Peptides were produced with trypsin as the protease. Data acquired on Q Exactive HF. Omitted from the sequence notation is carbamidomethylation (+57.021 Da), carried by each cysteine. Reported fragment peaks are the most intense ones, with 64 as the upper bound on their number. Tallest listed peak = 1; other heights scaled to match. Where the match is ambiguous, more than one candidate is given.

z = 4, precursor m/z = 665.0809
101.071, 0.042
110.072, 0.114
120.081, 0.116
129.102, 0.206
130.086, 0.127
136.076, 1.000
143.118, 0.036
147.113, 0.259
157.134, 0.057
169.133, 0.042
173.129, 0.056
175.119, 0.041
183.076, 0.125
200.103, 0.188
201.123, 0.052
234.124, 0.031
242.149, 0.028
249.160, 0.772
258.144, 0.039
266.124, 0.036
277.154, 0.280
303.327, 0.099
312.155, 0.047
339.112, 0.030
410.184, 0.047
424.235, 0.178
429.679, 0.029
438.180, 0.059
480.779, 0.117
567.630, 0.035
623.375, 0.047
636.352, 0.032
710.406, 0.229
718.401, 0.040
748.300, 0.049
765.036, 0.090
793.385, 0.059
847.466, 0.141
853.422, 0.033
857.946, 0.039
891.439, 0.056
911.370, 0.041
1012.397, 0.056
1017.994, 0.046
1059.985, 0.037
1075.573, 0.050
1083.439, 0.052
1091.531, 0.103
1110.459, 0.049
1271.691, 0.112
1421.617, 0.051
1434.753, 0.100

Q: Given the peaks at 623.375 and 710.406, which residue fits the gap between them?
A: A difference of 87.031 is observed; it matches serine (S), residue mass 87.032.

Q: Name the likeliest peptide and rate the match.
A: YLAQFDGYHQYPVDIHSLYTVK
Estimated probability: 0.99

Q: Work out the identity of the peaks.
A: 147.11 = y1; 623.38 = y5; 710.41 = y6; 847.47 = y7; 424.24 = y7 2+; 480.78 = y8 2+; 1075.57 = y9; 1271.69 = y11; 636.35 = y11 2+; 1434.75 = y12; 1017.99 = y17 2+; 1091.53 = y18 2+; 277.15 = b2; 129.10 = y1-H2O; 130.09 = y1-NH3; 249.16 = a2; 173.13 = int(SL-CO); 200.10 = int(AQ); 201.12 = int(SL); 266.12 = int(HQ); 312.16 = int(PVD); 101.07 = Imm-Q; 110.07 = Imm-H; 120.08 = Imm-F; 136.08 = Imm-Y

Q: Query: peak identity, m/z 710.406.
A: m/z 710.406 is labelled y6, which refers to the last 6 residues (SLYTVK), charge 1+.